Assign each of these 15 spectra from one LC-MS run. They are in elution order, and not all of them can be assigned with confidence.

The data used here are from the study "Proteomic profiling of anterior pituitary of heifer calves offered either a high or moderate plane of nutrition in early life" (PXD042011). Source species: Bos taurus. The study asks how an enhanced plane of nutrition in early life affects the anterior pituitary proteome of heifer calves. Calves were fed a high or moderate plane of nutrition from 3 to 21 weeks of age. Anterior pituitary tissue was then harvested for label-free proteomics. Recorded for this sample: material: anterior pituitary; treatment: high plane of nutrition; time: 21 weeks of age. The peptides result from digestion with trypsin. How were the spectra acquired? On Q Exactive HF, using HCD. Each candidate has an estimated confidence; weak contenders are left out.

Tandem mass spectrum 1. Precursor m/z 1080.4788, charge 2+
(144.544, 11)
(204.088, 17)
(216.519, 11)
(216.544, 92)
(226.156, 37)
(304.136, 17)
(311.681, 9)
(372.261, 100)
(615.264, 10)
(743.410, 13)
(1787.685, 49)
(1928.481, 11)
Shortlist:
  AREEEEQGEEGGDGAAGDPKK via the M+1 peak: 60%
Interpreted peaks: 226.156 internal PK; 372.261 y3; 615.264 b5; 743.410 y8; 1787.685 b18

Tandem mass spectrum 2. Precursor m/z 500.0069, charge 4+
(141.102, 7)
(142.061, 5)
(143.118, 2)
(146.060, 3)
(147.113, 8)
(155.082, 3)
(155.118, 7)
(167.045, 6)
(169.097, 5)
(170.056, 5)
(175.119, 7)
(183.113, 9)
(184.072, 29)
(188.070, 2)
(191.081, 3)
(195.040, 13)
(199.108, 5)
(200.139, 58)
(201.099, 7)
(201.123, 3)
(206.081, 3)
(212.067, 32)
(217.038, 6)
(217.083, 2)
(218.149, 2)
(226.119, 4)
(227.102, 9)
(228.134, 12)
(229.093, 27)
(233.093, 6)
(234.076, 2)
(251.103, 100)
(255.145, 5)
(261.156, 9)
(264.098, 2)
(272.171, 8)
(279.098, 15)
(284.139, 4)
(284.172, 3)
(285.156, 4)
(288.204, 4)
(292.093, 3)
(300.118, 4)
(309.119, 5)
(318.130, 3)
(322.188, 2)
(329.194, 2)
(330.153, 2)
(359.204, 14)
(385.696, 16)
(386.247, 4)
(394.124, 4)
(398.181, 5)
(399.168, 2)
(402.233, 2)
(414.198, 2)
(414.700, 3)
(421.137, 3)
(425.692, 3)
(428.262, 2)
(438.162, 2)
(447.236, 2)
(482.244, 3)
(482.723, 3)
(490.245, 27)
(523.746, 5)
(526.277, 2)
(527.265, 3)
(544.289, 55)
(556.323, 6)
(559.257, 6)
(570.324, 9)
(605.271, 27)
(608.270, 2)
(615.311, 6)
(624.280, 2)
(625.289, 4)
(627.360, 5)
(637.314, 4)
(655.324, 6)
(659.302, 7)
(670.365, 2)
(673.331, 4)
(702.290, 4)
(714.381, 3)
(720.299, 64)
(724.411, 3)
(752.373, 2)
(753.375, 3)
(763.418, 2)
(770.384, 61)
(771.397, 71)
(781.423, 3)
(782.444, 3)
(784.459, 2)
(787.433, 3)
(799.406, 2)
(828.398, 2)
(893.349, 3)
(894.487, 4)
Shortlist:
  HGNRGEP(ox)GPAGAVGPAGAVGPR: 35%
Interpreted peaks: 175.119 y1; 255.145 y2-NH3; 272.171 y2; 329.194 y3; 428.262 y4; 523.746 b11(2+); 556.323 y6; 559.257 b12(2+); 627.360 y7; 637.314 b14(2+); 724.411 y8; 781.423 y9

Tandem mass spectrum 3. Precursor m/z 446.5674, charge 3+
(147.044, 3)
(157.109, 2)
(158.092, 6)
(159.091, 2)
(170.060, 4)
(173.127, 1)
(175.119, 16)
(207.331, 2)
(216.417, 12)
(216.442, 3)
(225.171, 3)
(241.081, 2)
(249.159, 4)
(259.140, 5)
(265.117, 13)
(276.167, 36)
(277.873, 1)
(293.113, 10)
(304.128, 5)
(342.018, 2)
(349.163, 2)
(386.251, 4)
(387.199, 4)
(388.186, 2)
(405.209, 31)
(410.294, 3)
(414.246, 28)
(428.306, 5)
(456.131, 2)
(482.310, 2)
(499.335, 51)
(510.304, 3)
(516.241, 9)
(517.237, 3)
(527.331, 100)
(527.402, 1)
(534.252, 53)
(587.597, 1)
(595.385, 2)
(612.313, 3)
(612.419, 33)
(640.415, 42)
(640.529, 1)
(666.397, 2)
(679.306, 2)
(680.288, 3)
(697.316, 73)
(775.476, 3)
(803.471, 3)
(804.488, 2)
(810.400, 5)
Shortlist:
  SARVINYEE(-h2o)FK: 65%
Interpreted peaks: 158.092 b3(2+); 241.081 internal EE(-h2o); 265.117 internal YE-CO; 293.113 internal YE; 349.163 y5(2+); 386.251 a4; 387.199 y3-H2O; 388.186 y3-NH3; 405.209 y3; 414.246 b4; 499.335 a5; 510.304 b5-NH3; 516.241 y4-H2O; 517.237 y4-NH3; 527.331 b5; 534.252 y4; 679.306 y5-H2O; 680.288 y5-NH3; 697.316 y5

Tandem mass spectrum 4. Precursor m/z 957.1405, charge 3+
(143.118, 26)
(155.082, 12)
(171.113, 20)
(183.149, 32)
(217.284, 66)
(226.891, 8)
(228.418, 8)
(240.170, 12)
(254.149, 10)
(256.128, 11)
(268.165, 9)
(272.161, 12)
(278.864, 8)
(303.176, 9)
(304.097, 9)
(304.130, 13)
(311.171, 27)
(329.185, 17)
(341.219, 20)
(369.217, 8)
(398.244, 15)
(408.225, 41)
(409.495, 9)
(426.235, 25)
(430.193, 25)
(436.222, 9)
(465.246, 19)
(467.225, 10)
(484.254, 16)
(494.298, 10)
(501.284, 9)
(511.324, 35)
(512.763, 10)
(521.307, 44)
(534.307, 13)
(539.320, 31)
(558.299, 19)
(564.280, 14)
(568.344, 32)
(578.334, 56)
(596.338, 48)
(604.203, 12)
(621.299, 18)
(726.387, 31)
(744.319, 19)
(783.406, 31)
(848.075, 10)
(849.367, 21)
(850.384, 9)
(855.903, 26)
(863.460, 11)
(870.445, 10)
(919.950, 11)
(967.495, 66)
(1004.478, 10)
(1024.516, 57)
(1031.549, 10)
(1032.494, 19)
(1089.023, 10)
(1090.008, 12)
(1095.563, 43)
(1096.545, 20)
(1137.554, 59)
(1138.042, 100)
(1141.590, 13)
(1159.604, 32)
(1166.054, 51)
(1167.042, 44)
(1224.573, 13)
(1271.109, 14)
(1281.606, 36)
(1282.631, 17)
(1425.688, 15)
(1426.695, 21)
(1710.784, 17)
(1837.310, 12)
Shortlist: unidentified

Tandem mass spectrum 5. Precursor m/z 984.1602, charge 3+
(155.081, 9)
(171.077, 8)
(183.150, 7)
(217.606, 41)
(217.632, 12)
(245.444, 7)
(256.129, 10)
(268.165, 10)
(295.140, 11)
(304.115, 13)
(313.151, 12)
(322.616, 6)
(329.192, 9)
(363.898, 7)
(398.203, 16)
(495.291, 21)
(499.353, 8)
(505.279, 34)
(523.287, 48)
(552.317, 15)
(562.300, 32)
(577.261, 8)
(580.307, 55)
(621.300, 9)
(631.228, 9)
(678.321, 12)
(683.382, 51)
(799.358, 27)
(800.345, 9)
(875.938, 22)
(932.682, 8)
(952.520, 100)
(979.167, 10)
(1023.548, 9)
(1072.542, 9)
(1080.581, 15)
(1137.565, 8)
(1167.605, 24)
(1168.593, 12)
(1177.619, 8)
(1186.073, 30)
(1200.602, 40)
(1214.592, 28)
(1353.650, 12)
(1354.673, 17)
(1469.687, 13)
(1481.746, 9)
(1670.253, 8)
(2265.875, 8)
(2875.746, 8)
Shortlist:
  GPTGPIGPP(ox)GPAGQPGDKGESGAP(ox)GVP(ox)GIAGPR: 60%
Interpreted peaks: 155.081 b2; 171.077 internal P(ox)G; 256.129 b3; 268.165 internal GPI; 295.140 b4-H2O; 313.151 b4; 329.192 y3; 398.203 internal PGDK; 495.291 a6; 505.279 b6-H2O; 523.287 b6; 552.317 a7; 562.300 b7-H2O; 580.307 b7; 683.382 y7; 875.938 y19(2+); 952.520 y10; 1023.548 y11; 1072.542 b13; 1080.581 y12; 1137.565 y25(2+); 1167.605 y13; 1186.073 y26(2+); 1200.602 b14; 1214.592 y27(2+); 1354.673 b16; 1469.687 b17; 1481.746 y16

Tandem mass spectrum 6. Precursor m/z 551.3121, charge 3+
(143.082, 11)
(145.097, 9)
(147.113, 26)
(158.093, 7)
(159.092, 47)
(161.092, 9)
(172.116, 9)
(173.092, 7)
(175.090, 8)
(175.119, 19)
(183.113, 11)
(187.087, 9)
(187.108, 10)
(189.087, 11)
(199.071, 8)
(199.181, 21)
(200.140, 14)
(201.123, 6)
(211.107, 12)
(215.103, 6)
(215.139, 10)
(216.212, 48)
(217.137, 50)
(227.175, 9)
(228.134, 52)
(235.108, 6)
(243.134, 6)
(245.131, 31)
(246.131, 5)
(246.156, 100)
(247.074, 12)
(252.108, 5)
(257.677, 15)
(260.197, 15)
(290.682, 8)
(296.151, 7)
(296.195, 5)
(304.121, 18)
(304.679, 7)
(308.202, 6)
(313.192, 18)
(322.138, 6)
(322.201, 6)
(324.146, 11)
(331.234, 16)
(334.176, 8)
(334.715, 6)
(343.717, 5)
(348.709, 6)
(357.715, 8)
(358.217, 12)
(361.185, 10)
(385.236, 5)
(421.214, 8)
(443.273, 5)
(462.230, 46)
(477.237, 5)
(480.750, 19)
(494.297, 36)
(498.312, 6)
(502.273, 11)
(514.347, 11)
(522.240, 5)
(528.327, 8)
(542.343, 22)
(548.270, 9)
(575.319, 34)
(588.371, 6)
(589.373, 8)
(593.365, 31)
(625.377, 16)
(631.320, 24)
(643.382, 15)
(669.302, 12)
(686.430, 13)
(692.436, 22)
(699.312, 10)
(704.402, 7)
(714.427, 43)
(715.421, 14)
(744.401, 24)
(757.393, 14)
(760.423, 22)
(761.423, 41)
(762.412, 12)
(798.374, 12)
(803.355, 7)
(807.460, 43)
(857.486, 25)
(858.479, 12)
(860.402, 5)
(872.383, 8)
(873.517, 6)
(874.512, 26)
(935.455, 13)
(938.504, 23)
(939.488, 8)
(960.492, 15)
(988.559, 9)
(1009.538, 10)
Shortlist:
  (cam)-RKTVTAMDVVYALK: 35%
  RK(cam)TVTAMDVVYALK: 30%
The site of the modification is ambiguous.
Interpreted peaks (top candidate): 147.113 y1; 260.197 y2; 313.192 b5-H2O(2+); 322.201 b5(2+); 331.234 y3; 334.176 internal VYA; 348.709 b6-H2O(2+); 357.715 b6(2+); 443.273 b3; 477.237 internal DVVY; 480.750 b8(2+); 494.297 y4; 514.347 a4; 542.343 b4; 593.365 y5; 625.377 b5-H2O; 643.382 b5; 686.430 a6; 692.436 y6; 714.427 b6; 744.401 b13-H2O(2+); 807.460 y7; 938.504 y8; 960.492 b8; 1009.538 y9

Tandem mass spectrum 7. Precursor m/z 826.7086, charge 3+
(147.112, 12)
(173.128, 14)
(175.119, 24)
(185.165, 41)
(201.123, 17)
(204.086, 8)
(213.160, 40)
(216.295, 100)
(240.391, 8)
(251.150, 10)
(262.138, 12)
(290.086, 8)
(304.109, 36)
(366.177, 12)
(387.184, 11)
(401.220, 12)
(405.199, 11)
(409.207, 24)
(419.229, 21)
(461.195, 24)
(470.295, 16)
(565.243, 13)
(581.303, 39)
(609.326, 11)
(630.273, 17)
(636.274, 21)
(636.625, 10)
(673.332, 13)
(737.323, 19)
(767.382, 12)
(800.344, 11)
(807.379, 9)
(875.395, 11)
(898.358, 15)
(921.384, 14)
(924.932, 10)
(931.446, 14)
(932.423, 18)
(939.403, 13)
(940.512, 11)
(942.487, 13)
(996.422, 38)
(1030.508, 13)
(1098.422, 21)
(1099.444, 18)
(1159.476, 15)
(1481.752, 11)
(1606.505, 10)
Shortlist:
  LVTSPC(cam)C(cam)IVTSTYGW(ox)TANM(ox)ER: 90%
Elemental formula: C104H164N28O36S3; Share of listed intensity explained: 39%
Interpreted peaks: 175.119 y1; 185.165 a2; 213.160 b2; 461.195 y7-H2O(2+); 565.243 y4; 630.273 internal PC(cam)C(cam)IV; 636.274 y5; 737.323 y6; 800.344 b7-H2O; 875.395 y7-CH4SO; 921.384 y7-H2O; 931.446 b8; 932.423 y8-CH4SO; 939.403 y7; 996.422 y8; 1030.508 b9; 1159.476 y9

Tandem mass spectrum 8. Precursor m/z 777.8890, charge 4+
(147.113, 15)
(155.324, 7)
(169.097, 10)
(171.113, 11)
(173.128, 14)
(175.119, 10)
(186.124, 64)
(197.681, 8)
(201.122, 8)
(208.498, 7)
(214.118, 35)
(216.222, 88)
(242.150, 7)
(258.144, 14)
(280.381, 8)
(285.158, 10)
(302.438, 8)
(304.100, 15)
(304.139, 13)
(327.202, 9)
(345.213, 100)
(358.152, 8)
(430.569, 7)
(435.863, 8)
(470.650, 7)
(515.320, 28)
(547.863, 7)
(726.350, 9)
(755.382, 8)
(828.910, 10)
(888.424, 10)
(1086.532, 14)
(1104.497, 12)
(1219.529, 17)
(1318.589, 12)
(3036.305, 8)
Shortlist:
  NVAGHYISPFHDIPLKVDSEEEN(deam)GIPTK via the M+1 peak: 90%
Elemental formula: C139H211N35O46; Share of listed intensity explained: 63%
Interpreted peaks: 147.113 y1; 171.113 internal VA; 173.128 internal IS-CO; 186.124 a2; 201.122 internal IS; 214.118 b2; 285.158 b3; 327.202 y3-H2O; 345.213 y3; 358.152 internal GHY; 515.320 y5; 726.350 b13(2+); 755.382 b7; 828.910 y15(2+); 888.424 y8; 1086.532 b10; 1104.497 y10; 1219.529 y11; 1318.589 y12

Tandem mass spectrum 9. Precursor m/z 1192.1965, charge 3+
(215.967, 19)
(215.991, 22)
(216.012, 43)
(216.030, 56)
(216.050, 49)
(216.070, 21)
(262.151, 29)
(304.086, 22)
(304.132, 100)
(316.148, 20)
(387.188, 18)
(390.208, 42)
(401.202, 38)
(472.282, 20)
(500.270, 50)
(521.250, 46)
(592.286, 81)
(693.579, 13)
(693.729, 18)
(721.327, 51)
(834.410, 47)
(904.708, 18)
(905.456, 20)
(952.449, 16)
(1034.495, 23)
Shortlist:
  VTDALPEPEPLGAMAASEDEEEEEEALEAMQSR via the M+1 peak: 90%
Elemental formula: C147H233N37O62S2; Share of listed intensity explained: 55%
Interpreted peaks: 262.151 y2; 316.148 b3; 387.188 b4; 390.208 y3; 401.202 internal TDAL; 500.270 b5; 521.250 y4; 592.286 y5; 721.327 y6; 834.410 y7; 905.456 y8; 952.449 b9; 1034.495 y9

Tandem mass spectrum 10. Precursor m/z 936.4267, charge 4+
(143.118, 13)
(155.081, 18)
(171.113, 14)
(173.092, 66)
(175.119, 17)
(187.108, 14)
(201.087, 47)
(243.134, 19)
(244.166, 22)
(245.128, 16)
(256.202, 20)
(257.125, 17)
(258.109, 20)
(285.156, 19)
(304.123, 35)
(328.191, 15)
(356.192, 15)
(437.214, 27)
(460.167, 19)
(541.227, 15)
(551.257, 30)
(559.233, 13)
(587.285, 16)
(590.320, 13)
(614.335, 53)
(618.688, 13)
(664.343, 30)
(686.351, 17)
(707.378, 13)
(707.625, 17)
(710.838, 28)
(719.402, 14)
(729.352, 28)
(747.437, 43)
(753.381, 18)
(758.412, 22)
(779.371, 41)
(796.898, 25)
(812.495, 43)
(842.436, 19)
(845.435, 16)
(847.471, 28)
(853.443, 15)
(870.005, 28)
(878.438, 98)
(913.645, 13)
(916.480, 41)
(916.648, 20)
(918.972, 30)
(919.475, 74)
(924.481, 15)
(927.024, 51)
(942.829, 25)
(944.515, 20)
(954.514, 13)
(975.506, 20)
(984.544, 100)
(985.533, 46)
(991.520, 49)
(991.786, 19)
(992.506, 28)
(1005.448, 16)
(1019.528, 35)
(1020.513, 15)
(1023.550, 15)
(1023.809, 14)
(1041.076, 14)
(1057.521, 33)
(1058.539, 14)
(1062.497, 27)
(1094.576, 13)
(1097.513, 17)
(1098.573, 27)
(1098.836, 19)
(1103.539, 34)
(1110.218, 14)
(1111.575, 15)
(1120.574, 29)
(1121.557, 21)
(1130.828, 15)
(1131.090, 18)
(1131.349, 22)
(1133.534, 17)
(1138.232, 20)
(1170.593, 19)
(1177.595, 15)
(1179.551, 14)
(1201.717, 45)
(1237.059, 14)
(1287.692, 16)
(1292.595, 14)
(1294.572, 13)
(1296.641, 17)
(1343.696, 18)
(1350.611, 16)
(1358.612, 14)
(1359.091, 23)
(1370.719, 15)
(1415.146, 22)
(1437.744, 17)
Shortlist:
  AEGSDVANAVLDGADC(gsh)IMLSGETAKGDYPLEAVR: 90%
Elemental formula: C154H248N42O60S3; Share of listed intensity explained: 19%
Interpreted peaks: 173.092 a2; 175.119 y1; 201.087 b2; 258.109 b3; 460.167 b5; 541.227 b6-H2O; 559.233 b6; 753.381 y14(2+); 796.898 y15(2+); 847.471 y7; 853.443 y16(2+); 918.972 y17(2+); 975.506 y18(2+); 1019.528 y9; 1133.534 y30(3+); 1179.551 y19(2+); 1237.059 y20(2+); 1292.595 y22-NH3(2+); 1358.612 y23(2+); 1415.146 y24(2+)

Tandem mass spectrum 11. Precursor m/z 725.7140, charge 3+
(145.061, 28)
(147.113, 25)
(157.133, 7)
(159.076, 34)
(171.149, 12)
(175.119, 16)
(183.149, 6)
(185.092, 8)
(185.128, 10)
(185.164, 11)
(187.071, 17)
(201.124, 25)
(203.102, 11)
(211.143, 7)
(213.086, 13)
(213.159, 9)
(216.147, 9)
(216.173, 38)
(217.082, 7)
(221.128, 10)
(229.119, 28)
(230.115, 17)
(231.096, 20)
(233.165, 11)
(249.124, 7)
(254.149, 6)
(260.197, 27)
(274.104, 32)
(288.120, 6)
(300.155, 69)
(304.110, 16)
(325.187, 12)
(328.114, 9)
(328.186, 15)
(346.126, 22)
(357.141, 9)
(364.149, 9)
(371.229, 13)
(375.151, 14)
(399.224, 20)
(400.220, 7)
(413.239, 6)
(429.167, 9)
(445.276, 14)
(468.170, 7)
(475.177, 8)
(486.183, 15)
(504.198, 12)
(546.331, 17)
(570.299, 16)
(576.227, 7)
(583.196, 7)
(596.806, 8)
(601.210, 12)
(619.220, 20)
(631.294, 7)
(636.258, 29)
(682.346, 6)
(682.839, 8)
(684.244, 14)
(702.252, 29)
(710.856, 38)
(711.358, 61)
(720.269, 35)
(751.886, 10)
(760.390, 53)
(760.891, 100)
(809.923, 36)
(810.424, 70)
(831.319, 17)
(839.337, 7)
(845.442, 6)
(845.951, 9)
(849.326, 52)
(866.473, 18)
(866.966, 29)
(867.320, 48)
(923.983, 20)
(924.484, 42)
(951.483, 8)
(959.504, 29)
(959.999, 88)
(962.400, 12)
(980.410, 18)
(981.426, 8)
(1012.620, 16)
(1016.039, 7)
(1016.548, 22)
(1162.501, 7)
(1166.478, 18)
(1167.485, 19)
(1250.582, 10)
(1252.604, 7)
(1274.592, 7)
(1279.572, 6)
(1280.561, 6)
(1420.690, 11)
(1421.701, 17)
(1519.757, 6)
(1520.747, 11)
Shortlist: unassigned

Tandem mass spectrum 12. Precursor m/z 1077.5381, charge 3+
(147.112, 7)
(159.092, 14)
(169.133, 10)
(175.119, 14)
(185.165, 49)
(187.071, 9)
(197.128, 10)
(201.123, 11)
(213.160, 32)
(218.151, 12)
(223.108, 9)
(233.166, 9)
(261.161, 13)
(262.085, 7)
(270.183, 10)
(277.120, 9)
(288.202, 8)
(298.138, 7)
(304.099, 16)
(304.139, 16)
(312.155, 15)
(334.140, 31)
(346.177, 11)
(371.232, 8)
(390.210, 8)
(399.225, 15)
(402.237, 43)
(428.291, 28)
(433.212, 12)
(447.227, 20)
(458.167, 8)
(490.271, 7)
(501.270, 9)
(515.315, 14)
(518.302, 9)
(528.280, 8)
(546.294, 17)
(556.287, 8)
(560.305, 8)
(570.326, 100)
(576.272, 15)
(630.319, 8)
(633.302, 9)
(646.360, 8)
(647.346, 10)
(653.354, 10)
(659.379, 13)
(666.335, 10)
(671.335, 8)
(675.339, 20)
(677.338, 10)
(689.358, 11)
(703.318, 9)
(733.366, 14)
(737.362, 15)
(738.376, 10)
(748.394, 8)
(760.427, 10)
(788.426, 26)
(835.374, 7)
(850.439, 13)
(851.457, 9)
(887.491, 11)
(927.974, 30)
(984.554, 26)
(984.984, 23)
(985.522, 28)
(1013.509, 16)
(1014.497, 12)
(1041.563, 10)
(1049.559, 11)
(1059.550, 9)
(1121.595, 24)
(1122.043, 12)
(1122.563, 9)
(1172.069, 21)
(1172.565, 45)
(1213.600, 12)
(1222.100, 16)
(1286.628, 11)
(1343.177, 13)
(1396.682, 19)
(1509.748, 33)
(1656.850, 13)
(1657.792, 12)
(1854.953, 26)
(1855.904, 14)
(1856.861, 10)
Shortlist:
  LVGEFLEVTC(cam)IN(deam)PTFIC(cam)DHPQIMSPLAK: 90%
Elemental formula: C145H228N34O43S3; Share of listed intensity explained: 47%
Interpreted peaks: 147.112 y1; 185.165 a2; 201.123 y2-NH3; 213.160 b2; 218.151 y2; 270.183 b3; 334.140 internal GEF; 346.177 internal PTF; 371.232 a4; 399.225 b4; 428.291 y4; 433.212 internal VGEF; 447.227 internal GEFL; 515.315 y5; 518.302 a5; 528.280 b5-H2O; 546.294 b5; 646.360 y6; 659.379 b6; 760.427 a7; 788.426 b7; 887.491 b8; 927.974 y16(2+); 984.554 y9; 1121.595 y10; 1122.043 y19(2+); 1172.565 b20(2+); 1213.600 y21-NH3(2+); 1222.100 y21(2+); 1286.628 y22(2+); 1343.177 y23(2+); 1396.682 y12; 1509.748 y13; 1656.850 y14; 1854.953 y16

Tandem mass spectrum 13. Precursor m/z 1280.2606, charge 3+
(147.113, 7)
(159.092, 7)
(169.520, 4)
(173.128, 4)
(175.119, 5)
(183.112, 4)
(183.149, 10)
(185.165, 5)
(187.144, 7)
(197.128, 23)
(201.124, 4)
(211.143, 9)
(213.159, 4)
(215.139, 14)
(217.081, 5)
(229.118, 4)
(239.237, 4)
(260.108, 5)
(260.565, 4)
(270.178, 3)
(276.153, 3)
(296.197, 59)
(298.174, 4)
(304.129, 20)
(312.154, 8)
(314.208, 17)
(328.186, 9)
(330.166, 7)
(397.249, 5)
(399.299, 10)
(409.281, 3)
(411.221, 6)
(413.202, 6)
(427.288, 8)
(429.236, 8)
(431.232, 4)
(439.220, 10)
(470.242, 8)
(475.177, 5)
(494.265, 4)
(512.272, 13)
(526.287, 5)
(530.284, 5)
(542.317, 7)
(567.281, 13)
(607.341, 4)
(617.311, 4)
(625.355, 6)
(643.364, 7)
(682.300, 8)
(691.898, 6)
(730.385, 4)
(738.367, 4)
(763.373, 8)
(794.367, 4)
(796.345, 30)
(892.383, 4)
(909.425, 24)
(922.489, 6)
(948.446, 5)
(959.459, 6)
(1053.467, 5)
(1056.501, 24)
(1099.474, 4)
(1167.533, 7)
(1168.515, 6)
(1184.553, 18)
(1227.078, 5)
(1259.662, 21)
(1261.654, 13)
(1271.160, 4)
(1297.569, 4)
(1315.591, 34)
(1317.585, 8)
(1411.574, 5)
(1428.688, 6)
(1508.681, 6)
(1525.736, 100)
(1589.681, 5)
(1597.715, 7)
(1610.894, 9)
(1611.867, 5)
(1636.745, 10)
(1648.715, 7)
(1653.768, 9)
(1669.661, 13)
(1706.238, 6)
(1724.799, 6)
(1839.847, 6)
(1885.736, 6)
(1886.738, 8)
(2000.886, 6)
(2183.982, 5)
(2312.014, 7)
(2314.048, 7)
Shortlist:
  LTVIDTPGFGDHINNENC(cam)WQPIMQFINDQYEK via the M+2 peak: 45%
  LTVIDTPGFGDHIN(deam)NENC(cam)WQPIMQFINDQYEK via the M+1 peak: 25%
  LTVIDTPGFGDHINN(deam)ENC(cam)WQPIMQFINDQYEK via the M+1 peak: 20%
  LTVIDTPGFGDHINNEN(deam)C(cam)WQPIMQFINDQYEK via the M+1 peak: 5%
Deamidation and a 13C precursor both add about 1 Da.
Interpreted peaks (top candidate): 147.113 y1; 159.092 W immonium; 173.128 internal TV-CO; 183.112 internal TV-H2O; 183.149 internal PI-CO; 185.165 internal VI-CO; 187.144 a2; 197.128 b2-H2O; 201.124 internal TV; 211.143 internal PI; 213.159 internal VI; 215.139 b2; 217.081 internal DT; 229.118 internal ID; 260.108 internal MQ; 276.153 y2; 296.197 b3-H2O; 312.154 internal IDT-H2O; 314.208 b3; 328.186 internal VID; 330.166 internal IDT; 399.299 a4; 409.281 b4-H2O; 427.288 b4; 429.236 internal TVID; 439.220 y3; 470.242 internal QPIM; 475.177 internal C(cam)WQ; 542.317 b5; 567.281 y4; 617.311 internal PIMQF; 625.355 b6-H2O; 643.364 b6; 682.300 y5; 763.373 y12(2+); 796.345 y6; 909.425 y7; 1056.501 y8; 1167.533 y9-NH3; 1184.553 y9; 1297.569 y10-H2O; 1315.591 y10; 1428.688 y11; 1508.681 y12-NH3; 1525.736 y12; 1597.715 y26(2+); 1636.745 y13-NH3; 1653.768 y13; 1839.847 y14; 2183.982 b19; 2312.014 b20

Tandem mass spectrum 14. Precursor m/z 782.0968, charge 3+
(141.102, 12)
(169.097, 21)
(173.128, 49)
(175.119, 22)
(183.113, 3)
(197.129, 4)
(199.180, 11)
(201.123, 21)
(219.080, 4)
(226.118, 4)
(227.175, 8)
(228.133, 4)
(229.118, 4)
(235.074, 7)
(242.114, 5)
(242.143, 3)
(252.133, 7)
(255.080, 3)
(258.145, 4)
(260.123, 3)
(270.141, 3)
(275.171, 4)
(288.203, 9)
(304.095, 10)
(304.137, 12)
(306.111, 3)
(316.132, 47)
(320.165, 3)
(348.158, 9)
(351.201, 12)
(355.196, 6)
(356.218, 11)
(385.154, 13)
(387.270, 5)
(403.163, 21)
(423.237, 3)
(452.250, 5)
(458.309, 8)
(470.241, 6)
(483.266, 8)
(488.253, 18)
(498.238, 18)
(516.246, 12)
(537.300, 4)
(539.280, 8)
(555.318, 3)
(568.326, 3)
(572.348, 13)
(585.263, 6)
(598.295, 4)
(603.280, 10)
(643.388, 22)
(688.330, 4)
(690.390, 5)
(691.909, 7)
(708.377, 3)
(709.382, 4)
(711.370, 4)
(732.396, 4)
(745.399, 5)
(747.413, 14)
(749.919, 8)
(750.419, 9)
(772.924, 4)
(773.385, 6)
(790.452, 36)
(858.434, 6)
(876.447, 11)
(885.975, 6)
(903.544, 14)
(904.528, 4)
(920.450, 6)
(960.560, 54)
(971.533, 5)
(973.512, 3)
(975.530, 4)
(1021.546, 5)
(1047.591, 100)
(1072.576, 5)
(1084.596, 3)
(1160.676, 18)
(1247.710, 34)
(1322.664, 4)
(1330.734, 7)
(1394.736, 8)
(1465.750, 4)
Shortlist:
  SLTGTLYLTATHLLFIDAHQK via the M+1 peak: 90%
Elemental formula: C108H171N27O31; Share of listed intensity explained: 13%
Interpreted peaks: 173.128 a2; 183.113 b2-H2O; 201.123 b2; 258.145 y2-NH3; 275.171 y2; 483.266 y4; 555.318 b6-H2O; 598.295 y5; 711.370 y6; 858.434 y7; 885.975 y15(2+); 971.533 y8; 1021.546 b10; 1084.596 y9

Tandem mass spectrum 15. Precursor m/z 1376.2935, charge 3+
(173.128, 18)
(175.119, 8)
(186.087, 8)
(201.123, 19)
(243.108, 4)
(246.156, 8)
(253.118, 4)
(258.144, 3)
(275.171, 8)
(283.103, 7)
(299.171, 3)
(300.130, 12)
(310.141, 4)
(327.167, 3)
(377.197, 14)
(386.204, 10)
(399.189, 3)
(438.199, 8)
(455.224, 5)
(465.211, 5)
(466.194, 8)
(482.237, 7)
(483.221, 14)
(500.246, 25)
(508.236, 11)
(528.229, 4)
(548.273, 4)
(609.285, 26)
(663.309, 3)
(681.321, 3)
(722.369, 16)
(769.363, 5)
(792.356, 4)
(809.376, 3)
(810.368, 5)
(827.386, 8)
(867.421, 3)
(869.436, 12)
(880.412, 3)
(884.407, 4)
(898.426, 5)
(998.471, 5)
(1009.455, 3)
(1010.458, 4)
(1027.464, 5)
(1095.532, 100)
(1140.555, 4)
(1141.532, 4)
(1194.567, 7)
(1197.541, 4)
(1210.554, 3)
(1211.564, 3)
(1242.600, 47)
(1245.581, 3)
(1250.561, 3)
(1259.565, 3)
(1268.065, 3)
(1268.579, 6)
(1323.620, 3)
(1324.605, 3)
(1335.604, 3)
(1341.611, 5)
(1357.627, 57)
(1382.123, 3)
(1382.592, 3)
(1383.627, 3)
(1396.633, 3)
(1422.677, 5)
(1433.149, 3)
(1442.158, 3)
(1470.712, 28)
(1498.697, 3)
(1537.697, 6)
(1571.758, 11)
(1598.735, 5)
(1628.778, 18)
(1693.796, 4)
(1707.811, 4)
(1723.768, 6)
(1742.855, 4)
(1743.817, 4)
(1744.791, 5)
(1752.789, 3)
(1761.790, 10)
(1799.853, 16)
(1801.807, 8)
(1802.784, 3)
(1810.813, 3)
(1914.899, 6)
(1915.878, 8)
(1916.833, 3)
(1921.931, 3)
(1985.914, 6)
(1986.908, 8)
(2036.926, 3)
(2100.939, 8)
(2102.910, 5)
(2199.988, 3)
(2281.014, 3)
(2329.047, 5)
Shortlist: not identified